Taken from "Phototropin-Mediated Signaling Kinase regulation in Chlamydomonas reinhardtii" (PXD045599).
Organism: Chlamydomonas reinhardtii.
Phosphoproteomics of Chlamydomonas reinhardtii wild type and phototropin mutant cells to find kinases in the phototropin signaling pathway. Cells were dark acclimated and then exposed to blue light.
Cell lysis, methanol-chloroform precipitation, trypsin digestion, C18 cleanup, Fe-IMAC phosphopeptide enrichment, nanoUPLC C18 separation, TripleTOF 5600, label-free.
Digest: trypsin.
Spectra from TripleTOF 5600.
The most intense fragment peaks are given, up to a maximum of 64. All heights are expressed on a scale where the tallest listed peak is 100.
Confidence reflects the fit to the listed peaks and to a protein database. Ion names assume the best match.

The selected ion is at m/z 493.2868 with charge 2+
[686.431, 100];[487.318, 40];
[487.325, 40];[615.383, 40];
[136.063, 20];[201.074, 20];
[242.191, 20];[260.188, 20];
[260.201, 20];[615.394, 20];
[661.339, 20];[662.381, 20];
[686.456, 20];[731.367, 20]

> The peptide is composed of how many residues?
Length: 9 residues.

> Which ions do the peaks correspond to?
y2 at 260.201 | y4 at 487.325 | y5 at 615.383 | y6 at 686.431

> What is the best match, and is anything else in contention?
EAVAQVQIK
Posterior probability: 0.99
Alternatives: none close

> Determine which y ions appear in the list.
y2, y4, y5 and y6.

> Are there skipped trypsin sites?
No missed cleavages.